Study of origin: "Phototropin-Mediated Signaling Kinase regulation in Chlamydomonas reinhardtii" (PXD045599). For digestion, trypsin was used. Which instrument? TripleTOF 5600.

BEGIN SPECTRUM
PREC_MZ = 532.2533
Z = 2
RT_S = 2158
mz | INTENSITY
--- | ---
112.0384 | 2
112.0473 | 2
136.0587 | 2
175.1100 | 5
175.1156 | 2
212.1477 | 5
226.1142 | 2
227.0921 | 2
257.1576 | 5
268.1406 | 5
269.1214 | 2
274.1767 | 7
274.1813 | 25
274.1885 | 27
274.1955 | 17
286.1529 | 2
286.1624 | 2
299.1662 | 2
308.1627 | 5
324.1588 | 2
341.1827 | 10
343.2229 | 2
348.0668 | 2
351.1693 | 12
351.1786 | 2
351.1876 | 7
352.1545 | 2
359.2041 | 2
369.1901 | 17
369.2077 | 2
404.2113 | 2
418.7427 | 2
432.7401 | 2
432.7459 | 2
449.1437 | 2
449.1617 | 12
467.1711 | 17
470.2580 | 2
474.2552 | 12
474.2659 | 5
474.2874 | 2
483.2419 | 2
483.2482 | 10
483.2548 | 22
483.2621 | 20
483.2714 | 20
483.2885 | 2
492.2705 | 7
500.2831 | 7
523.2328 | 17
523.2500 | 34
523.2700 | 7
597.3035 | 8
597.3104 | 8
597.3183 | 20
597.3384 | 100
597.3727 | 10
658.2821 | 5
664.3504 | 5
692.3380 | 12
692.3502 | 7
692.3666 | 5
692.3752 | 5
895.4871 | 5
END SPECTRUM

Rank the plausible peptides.
ERT(+79.97)PPEVR
Confidence in the match: firm
Alternative assignments: none found

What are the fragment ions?
175.12 → y1
257.16 → y2-NH3
268.14 → b2-H2O
269.12 → b2-NH3
274.19 → y2
286.15 → b2
299.17 → y5²⁺
324.16 → int(PPE)
369.19 → b3-H3PO4
418.74 → y7-H3PO4²⁺
449.16 → b3-H2O
467.17 → b3
483.25 → y4-NH3
483.26 → precursor-H3PO4²⁺
500.28 → y4
523.25 → precursor-H2O²⁺
597.34 → y5
692.34 → b6-H3PO4

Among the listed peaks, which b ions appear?
b2 and b3.